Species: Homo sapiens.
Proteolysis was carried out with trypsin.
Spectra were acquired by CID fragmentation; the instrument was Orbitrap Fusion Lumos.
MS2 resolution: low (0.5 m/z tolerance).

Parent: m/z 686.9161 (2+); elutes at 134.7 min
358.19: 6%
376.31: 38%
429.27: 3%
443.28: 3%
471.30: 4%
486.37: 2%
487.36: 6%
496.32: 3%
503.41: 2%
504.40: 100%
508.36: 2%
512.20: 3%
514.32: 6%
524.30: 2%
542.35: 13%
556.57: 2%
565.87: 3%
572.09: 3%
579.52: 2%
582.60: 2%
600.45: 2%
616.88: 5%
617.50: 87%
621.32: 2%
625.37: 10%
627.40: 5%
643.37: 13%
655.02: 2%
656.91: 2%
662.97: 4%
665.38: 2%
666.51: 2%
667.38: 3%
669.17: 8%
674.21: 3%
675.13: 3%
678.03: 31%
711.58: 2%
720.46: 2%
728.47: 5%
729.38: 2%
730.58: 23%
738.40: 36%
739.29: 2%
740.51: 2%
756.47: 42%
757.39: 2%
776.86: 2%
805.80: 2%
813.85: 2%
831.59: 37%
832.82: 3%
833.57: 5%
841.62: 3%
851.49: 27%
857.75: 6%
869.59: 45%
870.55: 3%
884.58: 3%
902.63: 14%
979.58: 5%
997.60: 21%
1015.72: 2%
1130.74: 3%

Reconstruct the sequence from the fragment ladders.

The precursor is at m/z 686.9161, its charge is 2+, and its neutral mass is 1371.818 Da.

Here is the y series, read from the C-terminus and starting from water plus a proton (19.018):
y1 376.31: +357.29 = K(+229.16)
y2 504.40: +128.09 = Q
y3 617.50: +113.10 = L/I
y4 730.58: +113.08 = L/I
y5 831.59: +101.01 = T
y6 902.63: +71.04 = A
y7 1015.72: +113.09 = L/I
y8 1130.74: +115.02 = D
Last y -> MH+ (whole peptide): 242.08 = a gap, perhaps E + L/I, or N + Q

b ions: N-terminus first, starting mass one proton (1.007):
b(n) 358.19: +357.18 = a mass that would fit K(+229.16)
b(n) 471.30: +113.11 = L/I
b(n) 542.35: +71.05 = A
b(n) 643.37: +101.02 = T
b(n) 756.47: +113.10 = L/I
b(n) 869.59: +113.12 = L/I
b(n) 997.60: +128.01 = Q
Between the last b ion and the whole peptide (MH+ - H2O): 357.21 = K(+229.16)

Reading, N- to C-terminus: <242.08>DLATLLQK(tmt) (unresolved stretches are given as masses). Leu and Ile weigh the same, so both are written L.

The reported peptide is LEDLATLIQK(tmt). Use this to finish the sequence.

LE accounts for the 242.08 gap (calc. 242.127).
Total: 1371.818 Da calculated, 1371.818 Da from the precursor.

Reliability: firm
Fragment assignments: y1 at 376.31 | y2 at 504.40 | y3 at 617.50 | y4 at 730.58 | y5 at 831.59 | y6 at 902.63 | y7 at 1015.72 | y7^2+ at 508.36 | y8 at 1130.74 | y8^2+ at 565.87 | b3 at 358.19 | b4 at 471.30 | b5 at 542.35 | b6 at 643.37 | b7 at 756.47 | b8 at 869.59 | b9 at 997.60 | y2-H2O at 486.37 | y2-NH3 at 487.36 | y3-NH3 at 600.45 | y6-H2O at 884.58 | b5-H2O at 524.30 | b6-H2O at 625.37 | b7-H2O at 738.40 | b8-H2O at 851.49 | b9-H2O at 979.58 | a4 at 443.28 | a5 at 514.32 | a7 at 728.47 | precursor-H2O^2+ at 678.03 | b7-H2O 13C at 739.29 | b7 13C at 757.39 | b8 13C at 870.55